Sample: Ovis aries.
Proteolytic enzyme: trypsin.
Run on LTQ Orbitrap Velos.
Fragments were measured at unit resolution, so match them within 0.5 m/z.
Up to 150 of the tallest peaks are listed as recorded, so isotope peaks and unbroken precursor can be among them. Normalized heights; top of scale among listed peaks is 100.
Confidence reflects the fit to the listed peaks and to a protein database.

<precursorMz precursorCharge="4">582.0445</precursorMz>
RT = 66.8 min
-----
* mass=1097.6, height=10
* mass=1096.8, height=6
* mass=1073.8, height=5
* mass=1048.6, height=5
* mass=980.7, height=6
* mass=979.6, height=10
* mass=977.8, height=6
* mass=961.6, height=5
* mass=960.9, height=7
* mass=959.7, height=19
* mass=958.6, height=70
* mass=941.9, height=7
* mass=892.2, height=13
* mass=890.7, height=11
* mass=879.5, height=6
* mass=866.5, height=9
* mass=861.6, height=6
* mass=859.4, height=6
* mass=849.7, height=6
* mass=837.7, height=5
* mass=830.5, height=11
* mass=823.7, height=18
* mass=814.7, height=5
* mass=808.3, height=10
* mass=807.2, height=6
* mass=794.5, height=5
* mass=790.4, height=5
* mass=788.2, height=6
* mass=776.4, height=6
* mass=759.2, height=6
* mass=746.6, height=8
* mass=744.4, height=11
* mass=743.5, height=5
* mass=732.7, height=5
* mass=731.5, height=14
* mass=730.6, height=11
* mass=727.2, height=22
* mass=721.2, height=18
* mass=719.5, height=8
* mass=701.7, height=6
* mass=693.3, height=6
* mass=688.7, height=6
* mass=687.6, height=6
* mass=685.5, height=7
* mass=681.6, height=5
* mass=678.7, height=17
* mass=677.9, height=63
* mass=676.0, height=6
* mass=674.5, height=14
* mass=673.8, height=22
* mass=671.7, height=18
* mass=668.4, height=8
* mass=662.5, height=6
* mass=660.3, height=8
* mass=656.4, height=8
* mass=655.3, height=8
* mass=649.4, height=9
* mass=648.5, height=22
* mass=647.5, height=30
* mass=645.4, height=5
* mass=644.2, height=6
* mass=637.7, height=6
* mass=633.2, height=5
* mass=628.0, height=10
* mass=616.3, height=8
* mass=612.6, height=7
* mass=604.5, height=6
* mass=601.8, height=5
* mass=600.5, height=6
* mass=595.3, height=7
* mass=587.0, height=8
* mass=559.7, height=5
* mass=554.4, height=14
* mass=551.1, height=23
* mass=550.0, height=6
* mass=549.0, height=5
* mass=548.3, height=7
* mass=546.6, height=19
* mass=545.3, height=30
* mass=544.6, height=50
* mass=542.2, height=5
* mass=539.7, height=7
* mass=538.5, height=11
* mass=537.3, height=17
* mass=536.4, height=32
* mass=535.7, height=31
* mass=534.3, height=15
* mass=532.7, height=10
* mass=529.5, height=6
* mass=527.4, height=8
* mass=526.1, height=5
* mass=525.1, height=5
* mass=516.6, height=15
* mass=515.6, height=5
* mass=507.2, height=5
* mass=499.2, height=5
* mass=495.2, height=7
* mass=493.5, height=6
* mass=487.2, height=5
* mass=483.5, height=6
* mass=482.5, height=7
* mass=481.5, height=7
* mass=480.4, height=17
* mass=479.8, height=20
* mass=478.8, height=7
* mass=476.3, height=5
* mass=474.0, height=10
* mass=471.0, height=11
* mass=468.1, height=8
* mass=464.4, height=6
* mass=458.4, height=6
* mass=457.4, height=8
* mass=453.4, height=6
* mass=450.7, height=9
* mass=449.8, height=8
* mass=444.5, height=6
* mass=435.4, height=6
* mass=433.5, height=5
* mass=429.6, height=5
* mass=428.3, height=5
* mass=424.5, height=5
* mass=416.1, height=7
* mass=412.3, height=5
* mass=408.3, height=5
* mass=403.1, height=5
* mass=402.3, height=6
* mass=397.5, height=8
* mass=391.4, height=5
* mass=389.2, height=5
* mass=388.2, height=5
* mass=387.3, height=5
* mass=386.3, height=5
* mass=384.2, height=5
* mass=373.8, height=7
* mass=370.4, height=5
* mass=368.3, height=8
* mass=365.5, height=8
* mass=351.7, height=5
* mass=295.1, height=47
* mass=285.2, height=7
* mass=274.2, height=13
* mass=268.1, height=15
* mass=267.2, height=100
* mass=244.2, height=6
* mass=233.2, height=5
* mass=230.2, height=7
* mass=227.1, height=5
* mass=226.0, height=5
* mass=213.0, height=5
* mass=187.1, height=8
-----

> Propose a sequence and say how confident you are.
FFTFHADIC[+71.0371]TLPDTEKQIK (probable)

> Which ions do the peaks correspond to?
  267.2 a2
  958.6 y8
  677.9 y17+++
  295.1 b2
  536.4 y9++
  673.8 y11++
  959.7 y8 M+1
  823.7 y14++
  516.6 y4
  892.2 y15++
  730.6 y12++
  979.6 b8
  628.0 b10++
  866.5 b7
  587.0 y10++
  368.3 a3
  449.8 y11+++
  746.6 y6
  980.7 b8 M+1
  645.4 y5
  388.2 y3